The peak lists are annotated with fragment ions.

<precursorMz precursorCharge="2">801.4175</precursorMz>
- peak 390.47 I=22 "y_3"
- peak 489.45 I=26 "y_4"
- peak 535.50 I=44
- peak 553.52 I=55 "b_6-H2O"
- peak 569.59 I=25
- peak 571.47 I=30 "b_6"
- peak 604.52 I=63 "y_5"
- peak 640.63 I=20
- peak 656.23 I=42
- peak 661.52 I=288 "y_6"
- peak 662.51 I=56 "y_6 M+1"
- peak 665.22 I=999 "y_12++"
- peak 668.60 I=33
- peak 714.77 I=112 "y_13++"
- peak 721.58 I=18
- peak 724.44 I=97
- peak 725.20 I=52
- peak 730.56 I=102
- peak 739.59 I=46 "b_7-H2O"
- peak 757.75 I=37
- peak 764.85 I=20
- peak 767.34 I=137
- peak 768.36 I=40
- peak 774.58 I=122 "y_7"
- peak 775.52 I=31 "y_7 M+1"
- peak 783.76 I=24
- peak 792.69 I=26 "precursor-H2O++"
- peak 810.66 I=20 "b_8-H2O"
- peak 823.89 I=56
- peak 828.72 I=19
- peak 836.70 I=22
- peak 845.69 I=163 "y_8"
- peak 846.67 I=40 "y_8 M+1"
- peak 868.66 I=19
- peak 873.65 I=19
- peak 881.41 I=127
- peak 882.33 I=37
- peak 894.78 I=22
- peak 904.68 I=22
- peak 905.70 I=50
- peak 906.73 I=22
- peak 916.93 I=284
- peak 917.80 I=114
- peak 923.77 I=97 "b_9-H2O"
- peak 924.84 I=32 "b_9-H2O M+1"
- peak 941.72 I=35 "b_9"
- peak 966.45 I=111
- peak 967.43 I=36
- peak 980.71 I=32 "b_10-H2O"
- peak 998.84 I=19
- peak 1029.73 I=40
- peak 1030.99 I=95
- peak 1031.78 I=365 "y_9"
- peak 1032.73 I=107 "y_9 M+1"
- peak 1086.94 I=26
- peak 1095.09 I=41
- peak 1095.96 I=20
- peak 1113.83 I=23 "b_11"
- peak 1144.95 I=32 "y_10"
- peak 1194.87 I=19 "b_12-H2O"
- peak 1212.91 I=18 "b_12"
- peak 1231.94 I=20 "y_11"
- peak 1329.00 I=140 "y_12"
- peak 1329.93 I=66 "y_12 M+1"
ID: SSVPSIWAIGDVTNR 99%
Mods: none | Formula: C70H112N20O23 | Calculated monoisotopic mass: 1600.8209 Da | Intensity explained: 62% | Protein: Glutathione reductase (SELMODRAFT_86559, D8R7L5) | Species: Selaginella moellendorffii | Stretches of unproven order: T13-R15

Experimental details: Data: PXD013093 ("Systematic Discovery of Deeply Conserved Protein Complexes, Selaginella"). The material is from Selaginella moellendorffii. The proteins had been digested by trypsin. The spectra were recorded on Orbitrap Fusion Lumos. Fragment m/z values are accurate only to about 0.5.